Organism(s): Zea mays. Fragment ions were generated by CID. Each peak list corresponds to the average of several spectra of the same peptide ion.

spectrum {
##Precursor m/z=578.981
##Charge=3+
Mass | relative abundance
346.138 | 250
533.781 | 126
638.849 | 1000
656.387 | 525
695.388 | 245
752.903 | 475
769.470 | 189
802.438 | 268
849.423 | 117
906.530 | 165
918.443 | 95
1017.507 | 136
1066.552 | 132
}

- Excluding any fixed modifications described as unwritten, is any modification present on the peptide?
  Yes, this peptide carries carbamidomethylation on C7.

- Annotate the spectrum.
  b3 = 346.138, y9++ = 533.781, y11++ = 638.849, y6 = 656.387, y12++ = 695.388, y13++ = 752.903, y7 = 769.470, y14++ = 802.438, y8 = 906.530, y9 = 1066.552

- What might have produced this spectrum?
  - MVDIPLC(cam)HIPEAVIK (prob. 0.99)

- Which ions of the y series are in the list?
  y6, y7, y8, y9, y11, y12, y13 and y14.

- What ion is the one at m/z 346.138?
  It is b3 at m/z 346.138: the first 3 residues (MVD), charge 1+.